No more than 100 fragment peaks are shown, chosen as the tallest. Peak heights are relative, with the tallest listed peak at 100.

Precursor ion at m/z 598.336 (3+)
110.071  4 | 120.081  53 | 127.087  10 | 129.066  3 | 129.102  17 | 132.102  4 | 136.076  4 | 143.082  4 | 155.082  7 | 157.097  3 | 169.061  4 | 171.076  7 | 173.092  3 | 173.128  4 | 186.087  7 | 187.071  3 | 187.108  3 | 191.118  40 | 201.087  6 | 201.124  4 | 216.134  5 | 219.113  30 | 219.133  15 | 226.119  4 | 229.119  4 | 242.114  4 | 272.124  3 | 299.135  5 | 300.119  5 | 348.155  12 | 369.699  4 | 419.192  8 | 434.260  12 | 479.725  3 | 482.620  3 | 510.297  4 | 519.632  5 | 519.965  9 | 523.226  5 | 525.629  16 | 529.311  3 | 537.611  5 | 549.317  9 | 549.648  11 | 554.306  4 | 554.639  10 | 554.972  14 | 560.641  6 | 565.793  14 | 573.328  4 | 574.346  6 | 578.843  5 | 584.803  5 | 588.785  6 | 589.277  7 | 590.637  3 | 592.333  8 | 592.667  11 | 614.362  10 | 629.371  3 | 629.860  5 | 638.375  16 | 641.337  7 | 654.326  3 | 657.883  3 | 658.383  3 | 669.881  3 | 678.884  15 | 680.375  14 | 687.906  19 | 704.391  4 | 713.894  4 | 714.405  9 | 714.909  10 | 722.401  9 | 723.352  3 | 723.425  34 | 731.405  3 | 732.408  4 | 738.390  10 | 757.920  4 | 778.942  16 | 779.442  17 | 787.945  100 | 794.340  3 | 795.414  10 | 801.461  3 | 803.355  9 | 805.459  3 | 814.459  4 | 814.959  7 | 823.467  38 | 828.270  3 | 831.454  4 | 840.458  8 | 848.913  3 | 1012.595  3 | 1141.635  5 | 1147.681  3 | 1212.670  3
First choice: FAEAVQKSRKVDSKSL
Assignment confidence: very strong, 99%
Chemical formula: C78H133N23O25; Protein match: Carbamoyl-phosphate synthase [ammonia], mitochondrial (CPS1, P31327); Order taken from the database: S8-K10, V11-D12, S13-K14
Matched peaks:
| m/z | ion |
|---|---|
| 132.102 | y1 |
| 219.133 | y2 |
| 434.260 | y4 |
| 510.297 | y9^2 |
| 1147.681 | y10 |
| 574.346 | y10^2 |
| 638.375 | y11^2 |
| 687.906 | y12^2 |
| 723.425 | y13^2 |
| 482.620 | y13^3 |
| 823.467 | y15^2 |
| 549.317 | y15^3 |
| 219.113 | b2 |
| 348.155 | b3 |
| 419.192 | b4 |
| 573.328 | b10^2 |
| 680.375 | b12^2 |
| 787.945 | b14^2 |
| 831.454 | b15^2 |
| 201.124 | y2-18 |
| 629.371 | y11-18^2 |
| 629.860 | y11-17^2 |
| 714.909 | y13-17^2 |
| 779.442 | y14-17^2 |
| 814.459 | y15-18^2 |
| 814.959 | y15-17^2 |
| 191.118 | a2 |
| 592.333 | precursor-18^3 |
| 592.667 | precursor-17^3 |
| 173.092 | int. AE-28 |
| 201.087 | int. AE |
| 216.134 | int. KS |
| 272.124 | int. AEA |
| 120.081 | imm. F |
| 549.648 | y15^3 iso1 |

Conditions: Derived from Homo sapiens. Protease digestion: not performed. Instrument and fragmentation method: Orbitrap Fusion Lumos, HCD.